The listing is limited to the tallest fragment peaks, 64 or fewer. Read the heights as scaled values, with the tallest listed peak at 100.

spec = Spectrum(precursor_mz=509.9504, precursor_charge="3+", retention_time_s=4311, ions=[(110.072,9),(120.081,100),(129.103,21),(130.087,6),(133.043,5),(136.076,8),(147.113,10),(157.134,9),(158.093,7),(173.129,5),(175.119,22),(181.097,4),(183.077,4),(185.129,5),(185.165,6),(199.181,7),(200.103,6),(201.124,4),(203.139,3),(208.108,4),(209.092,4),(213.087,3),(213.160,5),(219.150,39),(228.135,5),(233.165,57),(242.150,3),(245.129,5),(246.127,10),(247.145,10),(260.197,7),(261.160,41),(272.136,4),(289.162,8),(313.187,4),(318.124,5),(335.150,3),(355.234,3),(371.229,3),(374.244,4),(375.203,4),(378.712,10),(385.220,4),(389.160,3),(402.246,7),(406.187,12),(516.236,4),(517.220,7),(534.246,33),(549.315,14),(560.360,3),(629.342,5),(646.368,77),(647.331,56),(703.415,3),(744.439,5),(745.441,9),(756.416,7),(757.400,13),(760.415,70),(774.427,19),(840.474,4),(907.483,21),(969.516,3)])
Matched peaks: 147.113 is y1 +K | 260.197 is y2 +L | 703.415 is y5 +WKE | 840.474 is y6 +H | 969.516 is y7 +E | 185.129 is b2 +LA | 313.187 is b3 +Q | 129.103 is y1-H2O | 130.087 is y1-NH3 | 371.229 is y3-H2O | 157.134 is a2 | 110.072 is H immonium | 120.081 is F immonium
What it could be:
1) LAQFVEHWKELK (99%)
Intensity explained: 21% | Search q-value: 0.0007 | From protein: Spectrin alpha chain, non-erythrocytic 1 (Sptan1, P16546) | Precursor neutral mass: 1526.829 Da

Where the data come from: The sample originates from Mus musculus. Conditions of this sample: strain: C57BL/6J; material: isolated lung alveolar type 2 cells; genotype: wild type (WT/CreERT). The proteins underwent trypsin digestion. Data were collected with HCD fragmentation on Q Exactive HF.